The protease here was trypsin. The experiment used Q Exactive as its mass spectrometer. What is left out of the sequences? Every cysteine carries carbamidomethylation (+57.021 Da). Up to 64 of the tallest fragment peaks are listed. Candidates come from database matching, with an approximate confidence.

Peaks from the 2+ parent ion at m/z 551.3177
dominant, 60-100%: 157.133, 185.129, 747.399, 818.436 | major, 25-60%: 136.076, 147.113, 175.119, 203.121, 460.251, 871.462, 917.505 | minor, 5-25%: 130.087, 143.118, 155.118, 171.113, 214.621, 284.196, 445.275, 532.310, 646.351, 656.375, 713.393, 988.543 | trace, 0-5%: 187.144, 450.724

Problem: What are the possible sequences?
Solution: LAVATNSGQIK
Probability: 0.99

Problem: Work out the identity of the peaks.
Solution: [(147.11, "y1"), (445.28, "y4"), (532.31, "y5"), (646.35, "y6"), (747.40, "y7"), (818.44, "y8"), (917.51, "y9"), (988.54, "y10"), (185.13, "b2"), (284.20, "b3"), (130.09, "y1-NH3"), (157.13, "a2"), (143.12, "int(AV-CO)"), (171.11, "int(AV)")]